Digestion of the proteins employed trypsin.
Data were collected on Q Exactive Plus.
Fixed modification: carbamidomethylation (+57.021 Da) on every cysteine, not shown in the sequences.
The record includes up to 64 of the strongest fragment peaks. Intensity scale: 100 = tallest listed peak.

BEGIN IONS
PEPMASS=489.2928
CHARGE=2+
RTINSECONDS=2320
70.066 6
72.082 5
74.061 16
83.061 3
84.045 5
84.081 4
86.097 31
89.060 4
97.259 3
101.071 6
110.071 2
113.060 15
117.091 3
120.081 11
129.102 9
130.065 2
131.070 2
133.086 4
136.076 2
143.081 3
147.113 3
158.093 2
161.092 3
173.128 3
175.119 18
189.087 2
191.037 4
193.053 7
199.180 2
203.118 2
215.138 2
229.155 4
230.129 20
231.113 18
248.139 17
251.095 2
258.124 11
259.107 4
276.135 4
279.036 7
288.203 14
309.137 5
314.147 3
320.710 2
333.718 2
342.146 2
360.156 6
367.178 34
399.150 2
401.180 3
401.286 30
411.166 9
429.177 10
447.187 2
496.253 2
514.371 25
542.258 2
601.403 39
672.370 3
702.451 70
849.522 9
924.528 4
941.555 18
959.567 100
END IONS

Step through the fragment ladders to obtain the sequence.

The precursor's neutral mass is 976.571 Da, given m/z 489.2928 and charge 2+.

Here is the y series, read from the C-terminus and starting from water plus a proton (19.018):
y1 175.119: +156.101 = R
y2 288.203: +113.084 = L/I
y3 401.286: +113.083 = L/I
y4 514.371: +113.085 = L/I
y5 601.403: +87.032 = S
y6 702.451: +101.048 = T
y7 849.522: +147.071 = F
From the last y ion to the intact peptide (MH+): 128.06 = Q

The spectrum matches QFTSLLLR, whose calculated mass is 976.571 Da. Telling L from I takes more than these masses.

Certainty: 99%
Fragment matches:
  175.119 y1
  288.203 y2
  401.286 y3
  514.371 y4
  601.403 y5
  702.451 y6
  849.522 y7
  276.135 b2
  158.093 y1-NH3
  258.124 b2-H2O
  259.107 b2-NH3
  360.156 b3-NH3
  447.187 b4-NH3
  672.370 b6-H2O
  101.071 a1
  248.139 a2
  161.092 int TS-CO
  189.087 int TS
  74.061 imm T
  84.045 imm Q-NH3
  86.097 imm L/I
  120.081 imm F